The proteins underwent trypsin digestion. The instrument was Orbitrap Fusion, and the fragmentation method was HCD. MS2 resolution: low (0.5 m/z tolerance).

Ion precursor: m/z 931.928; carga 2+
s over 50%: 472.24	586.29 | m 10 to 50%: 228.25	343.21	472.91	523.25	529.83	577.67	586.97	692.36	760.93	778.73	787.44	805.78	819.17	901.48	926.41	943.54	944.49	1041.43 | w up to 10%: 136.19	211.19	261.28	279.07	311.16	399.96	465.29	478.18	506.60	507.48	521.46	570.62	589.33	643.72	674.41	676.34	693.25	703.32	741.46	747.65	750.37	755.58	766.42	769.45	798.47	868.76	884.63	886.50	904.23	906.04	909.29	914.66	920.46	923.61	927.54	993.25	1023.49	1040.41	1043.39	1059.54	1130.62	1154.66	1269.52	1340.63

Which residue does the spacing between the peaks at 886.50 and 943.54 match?
They sit 57.04 apart, and that matches glycine (G) (residue mass 57.02).

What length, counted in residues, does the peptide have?
16 residues.

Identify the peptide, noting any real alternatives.
VQDYADIDGAPEERER [99%]

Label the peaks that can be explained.
136.19: Y immonium
211.19: b2-NH3
228.25: b2
343.21: b3
472.24: y8++
478.18: a4
529.83: y9++
586.29: y10++
589.33: y4
674.41: b6-H2O
692.36: b6
693.25: b6 M+1
760.93: y13++
787.44: b7-H2O
798.47: y6-NH3
886.50: y7
920.46: b8
943.54: y8
944.49: y8 M+1
1154.66: y10-NH3
1340.63: y12-NH3

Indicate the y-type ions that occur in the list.
y4, y7, y8, y9, y10 and y13.

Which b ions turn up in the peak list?
b2, b3, b6 and b8.

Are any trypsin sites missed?
1; cleavage was missed after R14.

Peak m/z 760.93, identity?
The peak at m/z 760.93 is assigned to y13++, which represents the last 13 residues (YADIDGAPEERER), charge 2+.